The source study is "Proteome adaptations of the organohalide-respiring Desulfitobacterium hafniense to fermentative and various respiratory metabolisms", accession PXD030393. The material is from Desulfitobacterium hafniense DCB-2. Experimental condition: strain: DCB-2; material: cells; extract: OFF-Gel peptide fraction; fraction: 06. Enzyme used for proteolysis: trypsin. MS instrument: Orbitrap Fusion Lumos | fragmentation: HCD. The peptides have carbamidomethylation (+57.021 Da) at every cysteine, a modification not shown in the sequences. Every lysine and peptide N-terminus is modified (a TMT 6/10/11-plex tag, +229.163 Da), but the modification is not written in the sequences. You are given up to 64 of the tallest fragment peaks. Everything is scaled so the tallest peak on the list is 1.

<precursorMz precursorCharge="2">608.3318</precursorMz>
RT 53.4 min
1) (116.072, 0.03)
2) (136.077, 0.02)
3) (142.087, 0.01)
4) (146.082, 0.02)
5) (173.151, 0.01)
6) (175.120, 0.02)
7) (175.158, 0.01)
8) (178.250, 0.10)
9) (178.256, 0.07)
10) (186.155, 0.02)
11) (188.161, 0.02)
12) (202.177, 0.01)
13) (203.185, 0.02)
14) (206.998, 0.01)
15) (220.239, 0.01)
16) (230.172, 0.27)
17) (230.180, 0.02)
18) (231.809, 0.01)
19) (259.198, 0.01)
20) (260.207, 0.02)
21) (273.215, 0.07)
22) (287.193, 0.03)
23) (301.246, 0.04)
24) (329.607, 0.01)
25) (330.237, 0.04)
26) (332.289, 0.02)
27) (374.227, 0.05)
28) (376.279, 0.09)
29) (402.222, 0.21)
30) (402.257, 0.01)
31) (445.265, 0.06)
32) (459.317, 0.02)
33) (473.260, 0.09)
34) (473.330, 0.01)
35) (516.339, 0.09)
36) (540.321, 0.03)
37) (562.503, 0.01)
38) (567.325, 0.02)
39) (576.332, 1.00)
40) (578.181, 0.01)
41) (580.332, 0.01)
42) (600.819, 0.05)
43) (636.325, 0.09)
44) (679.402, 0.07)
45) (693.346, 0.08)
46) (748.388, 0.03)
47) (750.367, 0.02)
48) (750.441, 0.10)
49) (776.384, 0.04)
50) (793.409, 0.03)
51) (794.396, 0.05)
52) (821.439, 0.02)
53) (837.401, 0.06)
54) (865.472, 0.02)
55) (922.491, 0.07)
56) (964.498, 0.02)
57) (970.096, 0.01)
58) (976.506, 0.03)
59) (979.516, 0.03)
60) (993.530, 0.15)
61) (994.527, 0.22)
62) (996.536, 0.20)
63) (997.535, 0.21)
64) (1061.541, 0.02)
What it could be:
#1 GDAYGM[Oxidation]K | 99%
Modified residues: oxidation on M6 | Theoretical neutral mass: 1214.6371 Da | Precursor mass error: +9.8 ppm | Matched intensity: 55% | Precursor neutral mass: 1214.649 Da | Residues whose order the peaks leave open: none
Labelled peaks:
- 376.279: y1
- 580.332: y3
- 287.193: b1
- 402.222: b2
- 473.260: b3
- 636.325: b4
- 693.346: b5
- 459.317: y2-CH4SO
- 516.339: y3-CH4SO
- 679.402: y4-CH4SO
- 750.441: y5-CH4SO
- 865.472: y6-CH4SO
- 776.384: b6-CH4SO
- 259.198: a1
- 374.227: a2
- 445.265: a3
- 576.332: prec-CH4SO²⁺
- 136.077: imm(Y)
- 230.172: cleaved tag